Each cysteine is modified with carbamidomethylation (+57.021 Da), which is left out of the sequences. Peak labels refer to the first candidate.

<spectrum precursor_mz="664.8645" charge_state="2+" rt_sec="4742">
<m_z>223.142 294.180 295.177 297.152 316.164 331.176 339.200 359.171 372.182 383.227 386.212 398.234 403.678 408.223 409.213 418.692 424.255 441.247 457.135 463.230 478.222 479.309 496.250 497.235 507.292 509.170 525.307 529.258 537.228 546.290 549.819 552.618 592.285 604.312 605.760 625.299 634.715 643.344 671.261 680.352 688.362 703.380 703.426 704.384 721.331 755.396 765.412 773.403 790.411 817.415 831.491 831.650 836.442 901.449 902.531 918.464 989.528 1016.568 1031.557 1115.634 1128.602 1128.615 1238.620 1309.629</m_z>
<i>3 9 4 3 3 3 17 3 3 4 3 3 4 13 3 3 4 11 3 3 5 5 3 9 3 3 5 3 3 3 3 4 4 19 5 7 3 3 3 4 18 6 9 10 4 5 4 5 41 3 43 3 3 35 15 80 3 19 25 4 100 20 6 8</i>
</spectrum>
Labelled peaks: y(2)+ at 294.180, internal-PIQ at 339.200, y(3)+ at 441.247, internal-SVYF at 497.235, y(4)+ at 604.312, internal-PIQSVY at 688.362, y(5)+ at 703.380, y(6)+ at 790.411, y(7)-NH3+ at 901.449, y(7)+ at 918.464, y(8)+ at 1031.557, y(9)+ at 1128.615
Plausible peptides:
1) SLPIQSVYFFK | 0.99
Error: -2.4 ppm
Intensity explained: 43%
Cleavages seen: 8 of 10
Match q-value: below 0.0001
Protein: Vitronectin a (vtna, A0A8C9YRG2)
Residues: 521-531
Measured neutral mass: 1327.714 Da

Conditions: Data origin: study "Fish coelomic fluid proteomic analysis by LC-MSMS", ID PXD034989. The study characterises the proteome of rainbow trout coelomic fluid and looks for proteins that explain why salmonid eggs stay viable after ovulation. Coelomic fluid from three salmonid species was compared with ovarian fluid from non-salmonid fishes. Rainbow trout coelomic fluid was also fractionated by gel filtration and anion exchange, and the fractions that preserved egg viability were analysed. Proteolytic enzyme: trypsin. Instrument for these spectra: timsTOF Pro.